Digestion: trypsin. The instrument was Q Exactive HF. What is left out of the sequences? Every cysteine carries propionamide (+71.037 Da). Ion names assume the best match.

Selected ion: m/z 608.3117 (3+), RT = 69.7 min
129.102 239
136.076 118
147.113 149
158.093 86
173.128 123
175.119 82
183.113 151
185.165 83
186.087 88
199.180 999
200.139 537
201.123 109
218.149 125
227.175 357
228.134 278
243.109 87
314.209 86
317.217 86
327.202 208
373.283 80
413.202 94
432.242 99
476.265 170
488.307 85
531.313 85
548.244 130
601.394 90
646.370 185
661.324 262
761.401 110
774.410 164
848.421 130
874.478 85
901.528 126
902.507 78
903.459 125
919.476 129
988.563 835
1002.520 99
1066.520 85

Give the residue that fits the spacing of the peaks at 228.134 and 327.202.
The separation is 99.068, consistent with valine (V) at residue mass 99.068.

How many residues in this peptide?
Residues: 16.

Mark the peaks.
* 147.11 = y1 +K
* 218.15 = y2 +A
* 317.22 = y3 +V
* 432.24 = y4 +D
* 531.31 = y5 +V
* 919.48 = y8 +QM(ox)L
* 1066.52 = y9 +M(ox)
* 228.13 = b2 +NL
* 327.20 = b3 +V
* 129.10 = y1-H2O
* 201.12 = y2-NH3
* 774.41 = y7-NH3
* 1002.52 = y9-CH4SO
* 200.14 = a2
* 314.21 = int LVT

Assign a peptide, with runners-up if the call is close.
NLVTETVM(ox)QM(ox)LVDVAK [high]
Apparently also in the isolation window: RFDEILEASDGIMVAR [z=3] - y1 175.12, y4 476.27, b4 548.24, y6 646.37, b5 661.32, y8 848.42, b7 903.46